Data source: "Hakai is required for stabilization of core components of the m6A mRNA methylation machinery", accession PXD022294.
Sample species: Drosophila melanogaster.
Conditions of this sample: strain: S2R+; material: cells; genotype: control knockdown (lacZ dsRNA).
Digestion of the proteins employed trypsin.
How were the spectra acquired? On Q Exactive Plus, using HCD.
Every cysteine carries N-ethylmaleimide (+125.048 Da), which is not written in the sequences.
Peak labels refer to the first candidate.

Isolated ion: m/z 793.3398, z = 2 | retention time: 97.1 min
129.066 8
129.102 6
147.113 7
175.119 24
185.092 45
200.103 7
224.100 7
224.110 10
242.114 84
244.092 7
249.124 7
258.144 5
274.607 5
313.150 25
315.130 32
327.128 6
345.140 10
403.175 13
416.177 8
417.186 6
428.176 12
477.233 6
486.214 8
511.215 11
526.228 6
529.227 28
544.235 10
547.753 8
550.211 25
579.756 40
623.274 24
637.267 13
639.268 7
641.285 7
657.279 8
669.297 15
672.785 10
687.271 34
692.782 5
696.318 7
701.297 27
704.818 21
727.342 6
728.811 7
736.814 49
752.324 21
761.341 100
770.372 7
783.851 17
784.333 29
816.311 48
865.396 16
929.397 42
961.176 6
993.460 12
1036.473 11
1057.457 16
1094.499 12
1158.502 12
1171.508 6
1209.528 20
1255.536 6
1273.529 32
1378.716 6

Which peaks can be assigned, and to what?
175.119  y1 +R
403.175  y2 +C
550.211  y3 +M[Oxidation]
687.271  y4 +H
816.311  y5 +E
929.397  y6 +L
1057.457  y7 +Q
1158.502  y8 +T
579.756  y8++
1273.529  y9 +D
637.267  y9++
672.785  y10++ +A
701.297  y11++ +G
736.814  y12++ +A
185.092  b2 +[Acetyl]-AA
242.114  b3 +G
313.150  b4 +A
428.176  b5 +D
529.227  b6 +T
657.279  b7 +Q
770.372  b8 +L
1036.473  b10 +EH
486.214  y3-CH4SO
623.274  y4-CH4SO
865.396  y6-CH4SO
993.460  y7-CH4SO
1094.499  y8-CH4SO
547.753  y8-CH4SO++
1209.528  y9-CH4SO
669.297  y11-CH4SO++
692.782  y11-NH3++
704.818  y12-CH4SO++
224.100  b3-H2O
511.215  b6-H2O
639.268  b7-H2O
761.341  precursor-CH4SO++
784.333  precursor-H2O++
129.066  internal AG
200.103  internal AGA
244.092  internal GAD
315.130  internal AGAD
327.128  internal DTQ-H2O
345.140  internal DTQ
416.177  internal ADTQ

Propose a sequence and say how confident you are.
[Acetyl]-AAGADTQLEHM[Oxidation]CR
Confidence: 0.99
Alternatives: n/a

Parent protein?
Pyruvate kinase (Pyk, O62619), residues 23 to 35.